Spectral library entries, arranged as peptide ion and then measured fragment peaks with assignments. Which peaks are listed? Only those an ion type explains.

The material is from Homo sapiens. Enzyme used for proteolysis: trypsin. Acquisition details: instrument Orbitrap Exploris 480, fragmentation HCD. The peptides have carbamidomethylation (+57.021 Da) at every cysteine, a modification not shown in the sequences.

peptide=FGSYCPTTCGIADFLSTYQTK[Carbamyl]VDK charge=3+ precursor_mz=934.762
{120.081, 100} (imm F)
{1112.558, 87} (y9)
{1430.574, 48} (b13)
{615.220, 41} (b5)
{1131.419, 31} (b10)
{1025.529, 30} (y8)
{1095.535, 30} (y9-NH3)
{924.475, 30} (y7)
{761.415, 26} (y6)
{633.357, 23} (y5)
{1225.643, 20} (y10)
{262.139, 19} (y2)
{1244.498, 19} (b11)
{136.075, 18} (imm Y)
{597.211, 18} (b5-H2O)
{361.207, 16} (y3)
{1577.662, 14} (b14)
{914.374, 11} (b8)
{532.310, 11} (y4)
{147.113, 10} (y1)
{1008.495, 10} (y8-NH3)
{334.140, 10} (int. ADF)
{1094.549, 10} (y19 2+)
{587.227, 10} (a5)
{292.130, 9} (b3)
{630.290, 9} (int. PTTCGI)
{1315.555, 9} (b12)
{744.391, 9} (y6-NH3)
{1558.797, 9} (y13)
{813.323, 9} (b7)
{1074.405, 9} (b9)
{517.208, 8} (int. PTTCG)
{1208.616, 8} (y10-NH3)
{907.449, 8} (y7-NH3)
{437.182, 8} (b4-H2O)
{1372.710, 7} (y11)
{263.103, 7} (int. DF)
{205.097, 7} (b2)
{1487.750, 6} (y12)
Probability: 0.90